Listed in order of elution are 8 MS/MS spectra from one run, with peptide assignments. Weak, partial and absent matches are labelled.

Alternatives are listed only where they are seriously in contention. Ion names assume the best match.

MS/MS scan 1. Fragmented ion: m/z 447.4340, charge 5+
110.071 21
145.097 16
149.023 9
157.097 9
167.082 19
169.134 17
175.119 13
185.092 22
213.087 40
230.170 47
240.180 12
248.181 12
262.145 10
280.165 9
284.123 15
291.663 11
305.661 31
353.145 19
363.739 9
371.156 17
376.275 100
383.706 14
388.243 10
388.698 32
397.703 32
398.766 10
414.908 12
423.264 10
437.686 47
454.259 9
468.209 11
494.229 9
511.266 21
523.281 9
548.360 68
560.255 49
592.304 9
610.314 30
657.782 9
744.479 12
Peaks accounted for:
  110.071 Imm-H
  157.097 SP-CO internal
  167.082 SP-H2O internal
  185.092 SP internal
  213.087 PD internal
  230.170 intact tag
  262.145 b3-H3PO4++
  284.123 PDA internal
  305.661 b4-H3PO4++
  363.739 y5-H2O++
  371.156 PDAS internal
  376.275 y1
  397.703 b6-H3PO4++
  437.686 b6-H2O++
  454.259 b2
  468.209 PDASP internal
  494.229 b7-H2O++
  511.266 b8-H3PO4++
  523.281 b3-H3PO4
  548.360 y3
  560.255 b8++
  610.314 b4-H3PO4
  657.782 b10-NH3++
  744.479 y5
Top candidate: [TMT6plex]-SHS[Phospho]SPSLNPDASPVTAK[TMT6plex] (prob. 70%) or [TMT6plex]-SHSS[Phospho]PSLNPDASPVTAK[TMT6plex] (prob. 20%) or [TMT6plex]-S[Phospho]HSSPSLNPDASPVTAK[TMT6plex] (prob. 5%)
Too few site-determining ions to place the modification firmly.

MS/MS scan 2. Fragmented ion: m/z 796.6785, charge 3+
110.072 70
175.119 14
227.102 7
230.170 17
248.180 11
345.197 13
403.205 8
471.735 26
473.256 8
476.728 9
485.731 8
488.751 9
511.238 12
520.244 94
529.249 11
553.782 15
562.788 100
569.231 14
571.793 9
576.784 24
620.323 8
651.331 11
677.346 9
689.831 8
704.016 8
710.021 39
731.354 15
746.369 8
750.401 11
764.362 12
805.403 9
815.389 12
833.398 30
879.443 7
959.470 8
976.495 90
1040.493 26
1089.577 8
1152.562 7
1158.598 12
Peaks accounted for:
  110.072 Imm-H
  175.119 y1
  230.170 intact tag
  345.197 b1
  473.256 b2
  485.731 b7-H3PO4++
  569.231 b8-H3PO4++
  620.323 b3
  651.331 y5-CH4SO
  677.346 b4
  746.369 b5-H3PO4
  750.401 y6-CH4SO
  833.398 b6-H3PO4
  879.443 y7-CH4SO
  976.495 y8-CH4SO
  1040.493 y8
  1089.577 y9-CH4SO
Top candidate: [TMT6plex]-DQFGS[Phospho]SHS[Phospho]LPEVQQHM[Oxidation]R (prob. 65%) or [TMT6plex]-DQFGSS[Phospho]HS[Phospho]LPEVQQHM[Oxidation]R (prob. 35%)
Too few site-determining ions to place the modification firmly.

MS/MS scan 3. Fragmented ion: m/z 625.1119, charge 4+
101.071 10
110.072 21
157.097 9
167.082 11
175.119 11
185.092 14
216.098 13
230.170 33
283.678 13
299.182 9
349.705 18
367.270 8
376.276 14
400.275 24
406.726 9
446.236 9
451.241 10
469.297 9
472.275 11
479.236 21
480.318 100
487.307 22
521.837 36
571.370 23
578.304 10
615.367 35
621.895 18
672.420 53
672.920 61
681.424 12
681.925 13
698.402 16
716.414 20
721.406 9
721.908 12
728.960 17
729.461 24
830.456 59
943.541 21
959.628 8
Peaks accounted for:
  101.071 Imm-Q
  216.098 SQ internal
  230.170 intact tag
  367.270 y2++
  376.276 y1
  400.275 b2
  469.297 b3-H2O
  480.318 y4++
  487.307 b3
  521.837 y5-H3PO4++
  571.370 y6-H3PO4++
  615.367 b4
  621.895 y7-H3PO4++
  672.420 y8-H3PO4++
  672.920 y8-H3PO4++ isotope
  698.402 b5-H2O
  716.414 b5
  721.406 y8++
  721.908 y8++ isotope
  728.960 y9-H3PO4++
  729.461 y9-H3PO4++ isotope
  830.456 b6
  943.541 b7
  959.628 y4
Top candidate: [TMT6plex]-GISQTNLITTVT[Phospho]PEK[TMT6plex]K[TMT6plex] (prob. 99%)

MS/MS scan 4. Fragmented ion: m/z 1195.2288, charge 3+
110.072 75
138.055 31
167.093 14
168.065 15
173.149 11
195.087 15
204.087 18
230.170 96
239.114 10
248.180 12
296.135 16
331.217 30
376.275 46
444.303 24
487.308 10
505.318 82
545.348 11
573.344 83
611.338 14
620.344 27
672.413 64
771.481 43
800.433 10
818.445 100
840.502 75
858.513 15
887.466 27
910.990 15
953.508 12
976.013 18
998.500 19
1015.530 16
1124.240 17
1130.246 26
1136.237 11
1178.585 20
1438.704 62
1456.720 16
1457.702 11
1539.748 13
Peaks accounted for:
  110.072 Imm-H
  167.093 GH-CO internal
  195.087 GH internal
  230.170 intact tag
  239.114 HT internal
  296.135 GHT internal
  331.217 b1
  376.275 y1
  444.303 b2
  487.308 y2-H2O
  505.318 y2
  545.348 a3
  573.344 b3
  620.344 y3
  672.413 b4
  771.481 b5
  800.433 y5-H2O
  818.445 y5
  840.502 b6-H2O
  858.513 b6
  887.466 y6-H3PO4
  1015.530 y7-H3PO4
  1178.585 y8-H3PO4
  1438.704 y10-H3PO4
  1539.748 y11-H3PO4
Top candidate: [TMT6plex]-TLEVVSPS[Phospho]QSVTGSAGHTPYYQS[Phospho]PTDEK[TMT6plex] (prob. 45%) or [TMT6plex]-TLEVVSPSQS[Phospho]VTGSAGHTPYYQS[Phospho]PTDEK[TMT6plex] (prob. 20%) or [TMT6plex]-TLEVVSPSQSVTGS[Phospho]AGHTPYYQS[Phospho]PTDEK[TMT6plex] (prob. 15%) or [TMT6plex]-TLEVVSPSQSVT[Phospho]GSAGHTPYYQS[Phospho]PTDEK[TMT6plex] (prob. 10%)
Too few site-determining ions to place the modification firmly.

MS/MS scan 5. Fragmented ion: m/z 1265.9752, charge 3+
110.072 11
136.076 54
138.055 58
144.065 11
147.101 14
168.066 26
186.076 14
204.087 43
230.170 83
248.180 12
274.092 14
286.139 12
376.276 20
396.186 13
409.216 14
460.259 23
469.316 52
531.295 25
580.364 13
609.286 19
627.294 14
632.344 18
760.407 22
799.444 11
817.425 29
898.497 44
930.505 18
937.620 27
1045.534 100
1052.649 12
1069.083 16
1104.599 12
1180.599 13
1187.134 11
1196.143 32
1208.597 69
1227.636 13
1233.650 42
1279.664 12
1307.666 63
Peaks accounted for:
  136.076 Imm-Y
  230.170 intact tag
  286.139 GLD internal
  376.276 y1
  460.259 b2
  469.316 y4++
  531.295 b3
  580.364 y3
  632.344 b4
  760.407 b5
  799.444 y10++
  817.425 b6
  898.497 y12++
  930.505 b7
  937.620 y4
  1045.534 b8
  1052.649 y5
  1180.599 a9
  1196.143 y19-H3PO4++
  1208.597 b9
  1279.664 a10
  1307.666 b10
Top candidate: [TMT6plex]-TEATQGLDYVPSAGTIS[Phospho]PTSSLEEDK[TMT6plex]GFK[TMT6plex] (prob. 65%) or [TMT6plex]-TEATQGLDYVPS[Phospho]AGTISPTSSLEEDK[TMT6plex]GFK[TMT6plex] (prob. 20%) or [TMT6plex]-TEATQGLDYVPSAGT[Phospho]ISPTSSLEEDK[TMT6plex]GFK[TMT6plex] (prob. 10%)
Too few site-determining ions to place the modification firmly.

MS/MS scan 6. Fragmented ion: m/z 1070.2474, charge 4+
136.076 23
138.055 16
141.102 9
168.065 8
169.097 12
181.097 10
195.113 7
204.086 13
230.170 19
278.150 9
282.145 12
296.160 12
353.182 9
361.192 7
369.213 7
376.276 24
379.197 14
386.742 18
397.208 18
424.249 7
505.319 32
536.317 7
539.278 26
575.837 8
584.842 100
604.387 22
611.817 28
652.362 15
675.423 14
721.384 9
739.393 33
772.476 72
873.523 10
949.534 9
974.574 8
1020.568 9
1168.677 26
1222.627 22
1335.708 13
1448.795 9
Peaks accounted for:
  136.076 Imm-Y
  141.102 PA-CO internal
  169.097 PA internal
  195.113 PP internal
  230.170 intact tag
  278.150 PPT-H2O internal
  296.160 PPT internal
  361.192 b5-H2O++
  369.213 SPLA internal
  376.276 y1
  386.742 y5++
  397.208 PPTT internal
  424.249 b2
  505.319 y2
  536.317 y8++
  539.278 b3
  575.837 y9-H2O++
  584.842 y9++
  604.387 y3
  611.817 b10++
  652.362 b4
  675.423 y4
  721.384 b5-H2O
  739.393 b5
  772.476 y5
  873.523 y6
  949.534 b7
  974.574 y7
  1020.568 b8
  1168.677 y9
  1222.627 b10
  1335.708 b11
  1448.795 b12
Top candidate: [TMT6plex]-GHDLSPLASDILTNTS[Phospho]GS[Phospho]M[Oxidation]DEGDDYLPPTTPAVEK[TMT6plex] (prob. 20%) or [TMT6plex]-GHDLSPLASDILT[Phospho]NTS[Phospho]GSM[Oxidation]DEGDDYLPPTTPAVEK[TMT6plex] (prob. 15%) or [TMT6plex]-GHDLSPLASDILT[Phospho]NTSGS[Phospho]M[Oxidation]DEGDDYLPPTTPAVEK[TMT6plex] (prob. 15%) or [TMT6plex]-GHDLSPLASDILTNT[Phospho]SGS[Phospho]M[Oxidation]DEGDDYLPPTTPAVEK[TMT6plex] (prob. 10%)
Too few site-determining ions to place the modification firmly.

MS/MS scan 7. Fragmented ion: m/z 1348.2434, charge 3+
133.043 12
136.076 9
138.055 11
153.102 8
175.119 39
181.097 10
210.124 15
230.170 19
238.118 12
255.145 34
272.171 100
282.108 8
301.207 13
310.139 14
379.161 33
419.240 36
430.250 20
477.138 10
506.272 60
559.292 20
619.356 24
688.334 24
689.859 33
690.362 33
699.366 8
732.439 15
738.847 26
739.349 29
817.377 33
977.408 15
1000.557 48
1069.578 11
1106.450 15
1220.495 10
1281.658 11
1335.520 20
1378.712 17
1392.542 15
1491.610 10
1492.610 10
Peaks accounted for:
  133.043 Imm-C(cam)
  136.076 Imm-Y
  175.119 y1
  210.124 y3++
  230.170 intact tag
  255.145 y2-NH3
  272.171 y2
  301.207 b1
  310.139 PPD internal
  419.240 y3
  430.250 b2
  477.138 PPDS[Phospho] internal
  506.272 y4
  559.292 b3
  619.356 y5
  688.334 b4
  689.859 y13-H3PO4++
  690.362 y13-H3PO4++ isotope
  732.439 y6
  738.847 y13++
  739.349 y13++ isotope
  817.377 b5
  977.408 b6
  1000.557 y9
  1069.578 y10-H3PO4
  1106.450 b7
  1220.495 b8
  1281.658 y12-H3PO4
  1335.520 b9
  1378.712 y13-H3PO4
  1392.542 b10
  1491.610 b11
  1492.610 b11 isotope
Top candidate: [TMT6plex]-AEEEEC[Carbamidomethyl]ENDGVGGSLLC[Carbamidomethyl]SYGT[Phospho]PPDS[Phospho]PGNLLSFPR (prob. 45%) or [TMT6plex]-AEEEEC[Carbamidomethyl]ENDGVGGS[Phospho]LLC[Carbamidomethyl]SYGTPPDS[Phospho]PGNLLSFPR (prob. 20%) or [TMT6plex]-AEEEEC[Carbamidomethyl]ENDGVGGSLLC[Carbamidomethyl]S[Phospho]YGTPPDS[Phospho]PGNLLSFPR (prob. 20%) or [TMT6plex]-AEEEEC[Carbamidomethyl]ENDGVGGSLLC[Carbamidomethyl]SY[Phospho]GTPPDS[Phospho]PGNLLSFPR (prob. 10%)
Too few site-determining ions to place the modification firmly.

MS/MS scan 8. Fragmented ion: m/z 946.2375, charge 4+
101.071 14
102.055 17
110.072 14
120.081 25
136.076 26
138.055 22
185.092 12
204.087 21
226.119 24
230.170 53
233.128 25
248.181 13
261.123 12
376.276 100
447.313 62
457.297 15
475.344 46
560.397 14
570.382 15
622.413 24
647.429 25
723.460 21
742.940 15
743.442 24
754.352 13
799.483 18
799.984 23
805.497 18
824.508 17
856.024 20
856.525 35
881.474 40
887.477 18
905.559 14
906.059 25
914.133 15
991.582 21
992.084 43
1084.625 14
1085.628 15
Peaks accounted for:
  101.071 Imm-Q
  102.055 Imm-E
  110.072 Imm-H
  230.170 intact tag
  376.276 y1
  447.313 y2
  560.397 y3
  647.429 y4
  754.352 b12++
  805.497 y6
Top candidate: [TMT6plex]-HLSNVSSTGS[Phospho]IDMVDSPQLATLADEVSASLAK[TMT6plex] (prob. 15%) or [TMT6plex]-HLSNVSS[Phospho]TGSIDMVDSPQLATLADEVSASLAK[TMT6plex] (prob. 10%) or [TMT6plex]-HLSNVS[Phospho]STGSIDMVDSPQLATLADEVSASLAK[TMT6plex] (prob. 10%) or [TMT6plex]-HLS[Phospho]NVSSTGSIDMVDSPQLATLADEVSASLAK[TMT6plex] (prob. 10%)
Too few site-determining ions to place the modification firmly.
Apparently also in the isolation window: [TMT6plex]-NIILEEGK[TMT6plex]EILVGDVGQTVDDPYTTFVK[TMT6plex]/4 at m/z 945.78, with b2 457.297, y2 475.344, b3 570.382, y3 622.413, y4 723.460, y5 824.508, y7 1084.625

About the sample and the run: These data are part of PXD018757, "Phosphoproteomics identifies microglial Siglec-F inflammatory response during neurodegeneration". Organism(s): Mus musculus. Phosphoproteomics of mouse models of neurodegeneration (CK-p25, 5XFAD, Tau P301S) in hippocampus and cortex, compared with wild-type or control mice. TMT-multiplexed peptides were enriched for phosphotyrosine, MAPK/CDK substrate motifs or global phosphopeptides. Sample details: method: TMT labelled, phosphopeptide enrichment, LC-MS/MS. The peptides come from proteins digested with trypsin. For these spectra the fragmentation method was HCD.